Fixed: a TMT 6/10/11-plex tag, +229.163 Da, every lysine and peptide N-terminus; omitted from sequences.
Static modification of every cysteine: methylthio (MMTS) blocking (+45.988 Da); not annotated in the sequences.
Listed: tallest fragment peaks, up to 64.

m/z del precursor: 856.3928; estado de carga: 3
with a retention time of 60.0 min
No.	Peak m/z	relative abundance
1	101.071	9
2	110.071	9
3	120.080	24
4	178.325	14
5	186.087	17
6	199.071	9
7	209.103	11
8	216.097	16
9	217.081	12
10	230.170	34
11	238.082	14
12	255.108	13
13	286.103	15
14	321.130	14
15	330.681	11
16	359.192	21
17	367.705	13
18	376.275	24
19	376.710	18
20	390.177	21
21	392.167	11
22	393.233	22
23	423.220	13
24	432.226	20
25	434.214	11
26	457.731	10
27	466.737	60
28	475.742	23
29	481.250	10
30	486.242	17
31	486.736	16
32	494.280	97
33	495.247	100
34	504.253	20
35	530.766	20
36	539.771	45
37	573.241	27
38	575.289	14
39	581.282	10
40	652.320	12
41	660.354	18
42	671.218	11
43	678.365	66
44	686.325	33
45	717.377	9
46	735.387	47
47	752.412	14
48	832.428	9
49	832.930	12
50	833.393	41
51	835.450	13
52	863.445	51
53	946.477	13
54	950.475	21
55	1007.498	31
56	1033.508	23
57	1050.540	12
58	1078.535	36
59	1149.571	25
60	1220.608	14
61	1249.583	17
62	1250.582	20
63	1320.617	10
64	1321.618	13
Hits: {"YTPSGQSGAAASESLFIS[Phospho]NHAY": "99%"}
PTMs: phosphorylation on S18
Calculated monoisotopic mass: 2566.1580 Da
Precursor error: -0.6 ppm
Backbone bonds with an ion: 12 of 21
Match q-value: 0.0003
Precursor neutral mass: 2566.157 Da
Peak identities: 390.177: y3; 671.218: y5; 393.233: b1; 494.280: b2; 678.365: b4; 735.387: b5; 863.445: b6; 950.475: b7; 1007.498: b8; 1078.535: b9; 1149.571: b10; 1220.608: b11; 573.241: y5-H3PO4; 686.325: y6-H3PO4; 833.393: y7-H3PO4; 946.477: y8-H3PO4; 1033.508: y9-H3PO4; 1249.583: y11-H3PO4; 1320.617: y12-H3PO4; 660.354: b4-H2O; 717.377: b5-H2O; 835.450: a6; 1050.540: a9; 186.087: int. GQ; 199.071: int. SE-H2O; 209.103: int. HA; 216.097: int. QS; 217.081: int. SE; 101.071: immonium Q; 110.071: immonium H; 120.080: immonium F; 230.170: intact tag; 1250.582: y11-H3PO4 M+1; 1321.618: y12-H3PO4 M+1

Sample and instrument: The sample was obtained from Mus musculus. Experimental condition: strain: C57BL/6J; material: quadriceps muscle; extract: TiO2 phosphopeptide enrichment (acetyl-lysine flow-through); sex: female; mixed groups: young, aged, aged + Corylin, pooled reference. enzyme=trypsin. Acquisition was done on Orbitrap Fusion Lumos.